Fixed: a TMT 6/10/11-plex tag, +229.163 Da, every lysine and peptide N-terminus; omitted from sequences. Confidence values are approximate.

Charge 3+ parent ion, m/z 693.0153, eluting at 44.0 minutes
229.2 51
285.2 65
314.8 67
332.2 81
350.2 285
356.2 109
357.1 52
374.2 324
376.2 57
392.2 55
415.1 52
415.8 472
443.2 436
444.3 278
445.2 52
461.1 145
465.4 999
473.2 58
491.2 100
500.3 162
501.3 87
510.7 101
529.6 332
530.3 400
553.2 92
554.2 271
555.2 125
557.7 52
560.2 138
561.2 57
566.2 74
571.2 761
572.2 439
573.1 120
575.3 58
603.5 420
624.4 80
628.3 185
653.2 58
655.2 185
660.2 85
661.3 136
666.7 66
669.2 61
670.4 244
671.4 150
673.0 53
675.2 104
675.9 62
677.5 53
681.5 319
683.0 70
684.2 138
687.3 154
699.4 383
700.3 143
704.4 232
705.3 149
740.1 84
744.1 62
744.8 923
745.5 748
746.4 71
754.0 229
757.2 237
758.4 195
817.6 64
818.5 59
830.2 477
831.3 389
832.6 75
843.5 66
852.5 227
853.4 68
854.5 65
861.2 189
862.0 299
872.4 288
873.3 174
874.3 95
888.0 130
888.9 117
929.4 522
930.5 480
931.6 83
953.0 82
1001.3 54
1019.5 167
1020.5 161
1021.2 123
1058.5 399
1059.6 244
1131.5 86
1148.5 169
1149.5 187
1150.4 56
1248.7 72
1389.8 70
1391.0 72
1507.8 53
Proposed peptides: unidentified
Precursor neutral mass: 2076.024 Da

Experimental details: organism=Homo sapiens. Conditions of this sample: material: nuclear lysate; extract: streptavidin enrichment of biotin-tagged chromatin proteins. Digestion enzyme: trypsin. Spectra were recorded on LTQ Orbitrap using CID fragmentation. MS2 resolution: low (0.5 m/z tolerance).